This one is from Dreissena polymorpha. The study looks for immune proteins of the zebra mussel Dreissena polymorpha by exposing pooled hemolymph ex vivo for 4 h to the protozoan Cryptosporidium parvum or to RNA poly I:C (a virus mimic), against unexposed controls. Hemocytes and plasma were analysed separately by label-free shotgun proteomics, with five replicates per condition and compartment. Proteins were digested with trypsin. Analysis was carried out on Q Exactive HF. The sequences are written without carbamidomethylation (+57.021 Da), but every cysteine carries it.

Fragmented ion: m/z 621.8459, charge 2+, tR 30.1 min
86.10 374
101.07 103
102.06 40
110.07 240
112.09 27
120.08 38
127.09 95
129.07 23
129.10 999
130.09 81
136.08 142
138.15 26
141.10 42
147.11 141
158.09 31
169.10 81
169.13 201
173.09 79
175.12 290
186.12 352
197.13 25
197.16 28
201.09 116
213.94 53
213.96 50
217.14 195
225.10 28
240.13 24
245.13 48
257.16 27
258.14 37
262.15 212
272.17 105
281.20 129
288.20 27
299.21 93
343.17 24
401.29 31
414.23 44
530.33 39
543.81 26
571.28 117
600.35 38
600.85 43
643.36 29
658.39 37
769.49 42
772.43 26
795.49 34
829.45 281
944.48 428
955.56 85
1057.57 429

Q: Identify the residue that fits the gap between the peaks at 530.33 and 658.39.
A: The peaks are 128.06 apart, matching glutamine (Q) with residue mass 128.06.

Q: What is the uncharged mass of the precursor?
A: 1241.677 Da, obtained as 2 × (m/z − 1.00728).

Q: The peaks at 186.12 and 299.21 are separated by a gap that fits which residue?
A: Gap of 113.09 observed, consistent with residue mass 113.08 for leucine or isoleucine (L/I).

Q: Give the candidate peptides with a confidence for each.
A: GKLDGNQELIR, firm, 99%

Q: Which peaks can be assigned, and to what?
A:
y1+: 175.12
y2+: 288.20
y3+: 401.29
y4+: 530.33
y5+: 658.39
y6+: 772.43
y7+: 829.45
y8+: 944.48
y9+: 1057.57
b2+: 186.12
b3+: 299.21
b4+: 414.23
y1-NH3+: 158.09
b2-NH3+: 169.10
b3-H2O+: 281.20
Imm-L/I: 86.10
Imm-Q: 101.07
Imm-E: 102.06
Imm-R-NH3: 112.09

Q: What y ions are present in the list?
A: y1, y2, y3, y4, y5, y6, y7, y8 and y9.

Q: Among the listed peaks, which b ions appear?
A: b2, b3 and b4.

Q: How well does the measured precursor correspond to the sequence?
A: Error +3.6 ppm vs. calculated m/z 621.8437.